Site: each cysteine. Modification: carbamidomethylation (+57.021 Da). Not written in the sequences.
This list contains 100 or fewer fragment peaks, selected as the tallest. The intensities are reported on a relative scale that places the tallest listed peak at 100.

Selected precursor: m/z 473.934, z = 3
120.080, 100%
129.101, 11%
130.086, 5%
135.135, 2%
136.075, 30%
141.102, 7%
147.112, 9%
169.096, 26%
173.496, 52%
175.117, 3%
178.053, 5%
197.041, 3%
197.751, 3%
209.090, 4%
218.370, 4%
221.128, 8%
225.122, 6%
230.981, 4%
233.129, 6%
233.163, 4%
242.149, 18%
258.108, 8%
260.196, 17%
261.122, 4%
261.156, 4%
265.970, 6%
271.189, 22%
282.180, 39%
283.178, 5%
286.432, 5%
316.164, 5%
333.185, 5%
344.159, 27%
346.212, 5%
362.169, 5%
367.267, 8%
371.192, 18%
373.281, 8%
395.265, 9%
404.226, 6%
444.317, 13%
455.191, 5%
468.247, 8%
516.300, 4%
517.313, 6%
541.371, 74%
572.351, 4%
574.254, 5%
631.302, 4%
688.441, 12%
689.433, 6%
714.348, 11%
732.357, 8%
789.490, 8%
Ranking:
#1 IQEPYTFPAILK, probability 99%
Theoretical neutral mass: 1418.7810 Da; Intensity explained: 76%; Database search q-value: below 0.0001; Taxon: Mus musculus; Precursor neutral mass: 1418.780 Da
Fragment matches:
- 120.080: Imm-F
- 129.101: y1-H2O
- 130.086: y1-NH3
- 136.075: Imm-Y
- 141.102: internal PA-CO
- 147.112: y1
- 169.096: internal PA
- 225.122: b2-NH3
- 233.129: internal PY-CO
- 242.149: b2
- 258.108: internal QE
- 260.196: y2
- 261.122: internal PY
- 271.189: y5++
- 282.180: internal PAI
- 316.164: internal FPA
- 344.159: internal PYT-H2O
- 362.169: internal PYT
- 371.192: b3
- 373.281: y3
- 395.265: internal PAIL
- 444.317: y4
- 468.247: b4
- 516.300: y9-H2O++
- 541.371: y5
- 631.302: b5
- 688.441: y6
- 714.348: b6-H2O
- 732.357: b6
- 789.490: y7

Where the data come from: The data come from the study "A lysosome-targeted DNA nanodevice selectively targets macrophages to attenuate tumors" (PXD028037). Taxon: Mus musculus. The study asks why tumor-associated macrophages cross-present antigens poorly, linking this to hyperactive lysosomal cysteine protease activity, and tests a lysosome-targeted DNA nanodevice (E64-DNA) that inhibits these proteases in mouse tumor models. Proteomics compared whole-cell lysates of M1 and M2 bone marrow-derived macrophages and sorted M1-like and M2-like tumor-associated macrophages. The peptides come from proteins digested with trypsin. Instrument and fragmentation method: Orbitrap Fusion Lumos, HCD.